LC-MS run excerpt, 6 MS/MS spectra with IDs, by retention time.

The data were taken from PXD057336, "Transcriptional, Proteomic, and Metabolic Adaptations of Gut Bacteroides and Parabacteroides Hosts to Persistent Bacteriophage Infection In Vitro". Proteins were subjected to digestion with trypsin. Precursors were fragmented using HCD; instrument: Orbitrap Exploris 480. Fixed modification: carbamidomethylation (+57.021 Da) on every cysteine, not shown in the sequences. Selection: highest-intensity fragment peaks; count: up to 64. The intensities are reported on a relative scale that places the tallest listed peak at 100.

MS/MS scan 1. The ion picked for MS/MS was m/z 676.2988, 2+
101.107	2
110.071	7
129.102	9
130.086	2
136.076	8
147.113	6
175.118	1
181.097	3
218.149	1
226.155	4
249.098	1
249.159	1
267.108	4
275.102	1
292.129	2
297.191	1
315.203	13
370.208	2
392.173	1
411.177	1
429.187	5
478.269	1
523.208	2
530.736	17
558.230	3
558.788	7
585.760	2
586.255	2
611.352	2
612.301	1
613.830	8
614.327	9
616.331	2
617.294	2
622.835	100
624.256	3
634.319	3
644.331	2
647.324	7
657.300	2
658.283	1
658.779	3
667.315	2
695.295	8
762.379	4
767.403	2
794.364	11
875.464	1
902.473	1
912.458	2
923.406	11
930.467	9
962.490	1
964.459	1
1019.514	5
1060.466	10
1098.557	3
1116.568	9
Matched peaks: 175.118: y1 +R, 392.173: y3 +GC, 523.208: y4 +M, 624.256: y5 +T, 695.295: y6 +A, 794.364: y7 +V, 923.406: y8 +E, 1060.466: y9 +H, 530.736: y9^2, 292.129: b2 +YQ, 429.187: b3 +H, 558.230: b4 +E, 657.300: b5 +V, 585.760: y10-H2O^2, 586.255: y10-NH3^2, 275.102: b2-NH3, 411.177: b3-H2O, 110.071: immonium H, 136.076: immonium Y
Suggested sequence: YQHEVATMGCR (99%)
Mods: only the fixed ones
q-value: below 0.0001

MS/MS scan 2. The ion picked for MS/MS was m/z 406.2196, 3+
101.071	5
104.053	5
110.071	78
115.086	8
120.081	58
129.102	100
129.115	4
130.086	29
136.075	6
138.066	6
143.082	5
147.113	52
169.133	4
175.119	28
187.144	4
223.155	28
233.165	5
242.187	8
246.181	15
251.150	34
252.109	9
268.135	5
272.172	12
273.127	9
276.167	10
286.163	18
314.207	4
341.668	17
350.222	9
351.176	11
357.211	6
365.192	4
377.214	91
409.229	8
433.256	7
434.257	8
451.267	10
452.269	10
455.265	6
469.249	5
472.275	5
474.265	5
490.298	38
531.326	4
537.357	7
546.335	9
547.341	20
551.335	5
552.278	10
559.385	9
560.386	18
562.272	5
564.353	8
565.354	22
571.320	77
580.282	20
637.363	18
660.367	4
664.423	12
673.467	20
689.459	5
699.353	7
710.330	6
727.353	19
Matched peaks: 175.119: y1 +R, 276.167: y2 +T, 377.214: y3 +T, 490.298: y4 +I, 637.363: y5 +F, 252.109: b3 +GGH, 351.176: b4 +V, 580.282: b6 +TQ, 727.353: b7 +F, 474.265: y8-H2O^2, 562.272: b6-H2O, 710.330: b7-NH3, 699.353: a7, 101.071: immonium Q, 110.071: immonium H, 120.081: immonium F, 129.115: immonium R
Suggested sequence: GGHVTQFITTR (99%)
Mods: none
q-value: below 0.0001

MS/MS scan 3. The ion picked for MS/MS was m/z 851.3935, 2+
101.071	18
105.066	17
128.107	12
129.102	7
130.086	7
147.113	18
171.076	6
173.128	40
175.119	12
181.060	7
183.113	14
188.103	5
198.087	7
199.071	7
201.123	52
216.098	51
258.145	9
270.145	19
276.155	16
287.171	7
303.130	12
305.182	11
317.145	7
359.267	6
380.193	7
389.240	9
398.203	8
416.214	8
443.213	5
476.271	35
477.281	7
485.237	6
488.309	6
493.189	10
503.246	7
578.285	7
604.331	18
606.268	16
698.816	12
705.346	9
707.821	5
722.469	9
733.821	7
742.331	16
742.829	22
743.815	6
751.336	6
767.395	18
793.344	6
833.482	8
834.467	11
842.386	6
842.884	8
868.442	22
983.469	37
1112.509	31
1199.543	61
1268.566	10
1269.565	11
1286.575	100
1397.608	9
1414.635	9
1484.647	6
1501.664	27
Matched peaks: 147.113: y1 +K, 276.155: y2 +E, 389.240: y3 +L, 476.271: y4 +S, 604.331: y5 +Q, 767.395: y6 +Y, 868.442: y7 +T, 983.469: y8 +D, 1112.509: y9 +E, 1199.543: y10 +S, 1286.575: y11 +S, 1414.635: y12 +Q, 707.821: y12^2, 1501.664: y13 +S, 751.336: y13^2, 201.123: b2 +VT, 416.214: b4 +SQ, 503.246: b5 +S, 129.102: y1-H2O, 130.086: y1-NH3, 258.145: y2-H2O, 1268.566: y11-H2O, 1397.608: y12-NH3, 698.816: y12-H2O^2, 1484.647: y13-NH3, 742.331: y13-H2O^2, 742.829: y13-NH3^2, 793.344: y14-NH3^2, 183.113: b2-H2O, 270.145: b3-H2O, 398.203: b4-H2O, 485.237: b5-H2O, 173.128: a2, 842.386: parent-H2O^2, 842.884: parent-NH3^2, 188.103: int SQ-CO, 198.087: int SQ-H2O, 216.098: int SQ, 303.130: int SQS, 317.145: int TSQ, 101.071: immonium Q, 1269.565: y11-H2O iso1
Suggested sequence: VTSQSSEDTYQSLEK (99%)
Mods: none
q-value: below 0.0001

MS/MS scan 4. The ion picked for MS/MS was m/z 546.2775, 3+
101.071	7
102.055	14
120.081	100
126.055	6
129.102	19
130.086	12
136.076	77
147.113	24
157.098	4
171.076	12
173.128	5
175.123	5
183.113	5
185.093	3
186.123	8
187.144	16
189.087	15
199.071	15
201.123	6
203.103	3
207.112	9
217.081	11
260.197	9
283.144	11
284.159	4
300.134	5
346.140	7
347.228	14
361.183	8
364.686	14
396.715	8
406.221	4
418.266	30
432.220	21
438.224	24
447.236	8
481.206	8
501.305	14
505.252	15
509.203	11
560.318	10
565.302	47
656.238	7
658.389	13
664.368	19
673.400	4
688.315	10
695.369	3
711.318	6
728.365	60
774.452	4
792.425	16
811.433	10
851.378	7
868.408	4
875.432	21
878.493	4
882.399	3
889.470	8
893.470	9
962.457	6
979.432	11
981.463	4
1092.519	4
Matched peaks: 361.183: y3 +GER, 432.220: y4 +A, 658.389: y6 +II, 688.315: b6, 851.378: b7 +Y, 979.432: b8 +Q, 1092.519: b9 +I, 101.071: immonium Q, 102.055: immonium E, 136.076: immonium Y
Suggested sequence: KLSDDEYQIIAGER (90%)
Mods: none
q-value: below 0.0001
Probable co-eluting peptide: ESFYM[+15.9949]ASLK (2+), giving 147.113: y1, 217.081: b2, 260.197: y2, 347.228: y3, 418.266: y4, 565.302: y5, 728.365: y6, 875.432: y7

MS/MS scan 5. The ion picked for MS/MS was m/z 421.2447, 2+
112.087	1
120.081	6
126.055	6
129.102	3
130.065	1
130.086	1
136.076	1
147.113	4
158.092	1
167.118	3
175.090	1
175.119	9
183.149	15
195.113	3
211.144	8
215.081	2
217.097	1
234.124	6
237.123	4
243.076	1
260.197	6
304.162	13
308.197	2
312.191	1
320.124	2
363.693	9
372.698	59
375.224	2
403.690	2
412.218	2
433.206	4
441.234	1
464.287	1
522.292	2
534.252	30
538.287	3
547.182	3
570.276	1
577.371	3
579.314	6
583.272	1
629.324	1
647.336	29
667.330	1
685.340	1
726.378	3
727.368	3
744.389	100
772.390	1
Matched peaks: 147.113: y1 +K, 260.197: y2 +L, 464.287: y4 +FG, 577.371: y5 +I, 129.102: y1-H2O, 130.086: y1-NH3, 237.123: a2, 120.081: immonium F, 136.076: immonium Y
Suggested sequence: TYIFGLK (90%)
Mods: none
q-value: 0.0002
Probable co-eluting peptide: NFGFDLK (2+), giving 375.224: y3, 522.292: y4, 579.314: y5, 726.378: y6

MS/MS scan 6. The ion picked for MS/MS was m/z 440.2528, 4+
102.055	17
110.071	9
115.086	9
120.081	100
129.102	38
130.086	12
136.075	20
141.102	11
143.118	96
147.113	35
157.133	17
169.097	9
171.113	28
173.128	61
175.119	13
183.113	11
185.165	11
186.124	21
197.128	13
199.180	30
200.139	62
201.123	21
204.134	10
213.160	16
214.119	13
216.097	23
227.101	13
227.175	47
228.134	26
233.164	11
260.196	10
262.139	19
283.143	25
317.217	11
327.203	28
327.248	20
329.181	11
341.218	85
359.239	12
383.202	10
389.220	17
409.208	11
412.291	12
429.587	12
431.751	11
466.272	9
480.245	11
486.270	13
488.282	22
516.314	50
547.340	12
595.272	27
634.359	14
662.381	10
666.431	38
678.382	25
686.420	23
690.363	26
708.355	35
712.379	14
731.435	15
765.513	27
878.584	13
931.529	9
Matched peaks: 175.119: y1 +R, 359.239: y3 +AI, 488.282: y4 +E, 634.359: y11^2, 931.529: b8, 466.272: b8^2, 102.055: immonium E, 110.071: immonium H
Suggested sequence: KHQPDIIVPEIEAIR (90%)
Mods: none
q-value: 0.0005